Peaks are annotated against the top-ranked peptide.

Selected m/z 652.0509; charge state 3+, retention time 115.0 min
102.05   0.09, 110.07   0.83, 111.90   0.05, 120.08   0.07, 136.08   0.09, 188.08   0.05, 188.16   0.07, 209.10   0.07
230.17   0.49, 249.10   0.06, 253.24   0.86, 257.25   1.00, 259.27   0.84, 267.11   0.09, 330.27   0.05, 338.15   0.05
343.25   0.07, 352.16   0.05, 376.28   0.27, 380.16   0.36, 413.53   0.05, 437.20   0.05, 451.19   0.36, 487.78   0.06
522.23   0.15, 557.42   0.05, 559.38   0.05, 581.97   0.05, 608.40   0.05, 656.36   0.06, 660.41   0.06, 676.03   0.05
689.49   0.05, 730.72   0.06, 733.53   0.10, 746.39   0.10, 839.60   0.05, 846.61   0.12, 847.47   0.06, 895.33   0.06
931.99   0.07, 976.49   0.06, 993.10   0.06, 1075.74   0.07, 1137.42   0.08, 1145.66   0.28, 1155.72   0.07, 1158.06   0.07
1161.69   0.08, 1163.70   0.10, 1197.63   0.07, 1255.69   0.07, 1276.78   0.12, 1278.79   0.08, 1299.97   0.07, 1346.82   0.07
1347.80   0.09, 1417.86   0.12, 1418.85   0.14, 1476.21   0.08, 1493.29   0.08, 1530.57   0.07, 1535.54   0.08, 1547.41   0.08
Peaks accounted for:
* 376.28 = y1
* 733.53 = y2
* 846.61 = y3
* 380.16 = b3
* 451.19 = b4
* 522.23 = b5
* 352.16 = a3
* 338.15 = int EHA
* 102.05 = immonium E
* 110.07 = immonium H
* 230.17 = cleaved tag
Peptide: (ac)-AEHAAISSADILK(tmt)K(tmt)
Match confidence: 99%
Next best: none
Molecular formula: C81[13C]8H150N20[15N]2O26 | Theoretical neutral mass: 1953.1301 Da | Mass error: +0.4 ppm | Matched intensity: 31% | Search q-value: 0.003 | Species: Mytilus galloprovincialis | Order not shown by the fragments: A1-H3, I6-I11

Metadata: Species sampled: Mytilus galloprovincialis. Sample conditions: run type: fraction series; material: gills; mixed conditions: control, solvent control (acetone) and TDCPP 10 µg/L at 7 and 28 days; extract: high pH reversed-phase peptide fraction; fraction: fraction 4. Digestion enzyme: trypsin. Spectra were acquired on LTQ Orbitrap Elite.